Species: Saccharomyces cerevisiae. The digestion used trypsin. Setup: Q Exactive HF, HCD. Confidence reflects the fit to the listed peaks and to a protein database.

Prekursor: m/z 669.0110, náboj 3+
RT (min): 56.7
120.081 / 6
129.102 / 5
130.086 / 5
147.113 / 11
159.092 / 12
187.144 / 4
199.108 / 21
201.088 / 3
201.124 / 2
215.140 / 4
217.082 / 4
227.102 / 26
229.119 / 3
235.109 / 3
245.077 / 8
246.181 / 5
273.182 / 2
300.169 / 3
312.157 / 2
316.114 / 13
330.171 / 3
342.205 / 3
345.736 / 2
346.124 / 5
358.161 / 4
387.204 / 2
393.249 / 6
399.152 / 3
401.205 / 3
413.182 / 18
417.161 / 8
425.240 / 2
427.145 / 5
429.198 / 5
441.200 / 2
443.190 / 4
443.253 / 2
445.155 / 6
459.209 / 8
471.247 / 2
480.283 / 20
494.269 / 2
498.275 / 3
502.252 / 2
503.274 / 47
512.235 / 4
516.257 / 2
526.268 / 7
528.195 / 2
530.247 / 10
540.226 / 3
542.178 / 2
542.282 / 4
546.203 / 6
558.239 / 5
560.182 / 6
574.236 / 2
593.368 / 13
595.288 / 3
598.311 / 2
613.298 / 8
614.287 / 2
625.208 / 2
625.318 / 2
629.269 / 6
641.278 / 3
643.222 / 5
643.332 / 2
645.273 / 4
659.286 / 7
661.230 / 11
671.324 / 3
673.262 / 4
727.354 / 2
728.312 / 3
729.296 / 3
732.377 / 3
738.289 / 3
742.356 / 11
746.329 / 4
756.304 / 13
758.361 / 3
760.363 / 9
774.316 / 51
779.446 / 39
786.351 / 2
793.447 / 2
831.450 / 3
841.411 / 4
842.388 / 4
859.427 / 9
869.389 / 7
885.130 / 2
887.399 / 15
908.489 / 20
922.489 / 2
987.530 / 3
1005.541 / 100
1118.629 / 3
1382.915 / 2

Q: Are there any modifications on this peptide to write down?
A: No modifications to list.

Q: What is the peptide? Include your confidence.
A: ITDEAEDLIPEWLSFVK - 0.99

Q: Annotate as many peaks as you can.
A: 147.113: y1 | 246.181: y2 | 393.249: y3 | 480.283: y4 | 593.368: y5 | 779.446: y6 | 908.489: y7 | 1005.541: y8 | 503.274: y8^2+ | 1118.629: y9 | 215.140: b2 | 459.209: b4 | 530.247: b5 | 659.286: b6 | 774.316: b7 | 887.399: b8 | 129.102: y1-H2O | 130.086: y1-NH3 | 987.530: y8-H2O | 494.269: y8-H2O^2+ | 312.157: b3-H2O | 441.200: b4-H2O | 512.235: b5-H2O | 641.278: b6-H2O | 756.304: b7-H2O | 869.389: b8-H2O | 187.144: a2 | 502.252: a5 | 199.108: internal-PE-CO | 201.088: internal-EA | 201.124: internal-LS | 217.082: internal-TD | 227.102: internal-PE | 229.119: internal-DL | 235.109: internal-SF | 245.077: internal-DE | 300.169: internal-WL | 316.114: internal-DEA | 342.205: internal-DLI | 346.124: internal-TDE | 358.161: internal-EDL | 387.204: internal-WLS | 413.182: internal-PEW | 417.161: internal-TDEA | 429.198: internal-AEDL | 445.155: internal-DEAE | 471.247: internal-EDLI | 526.268: internal-IPEW | 613.298: internal-PEWLS | 760.363: internal-PEWLSF | 120.081: Imm-F | 159.092: Imm-W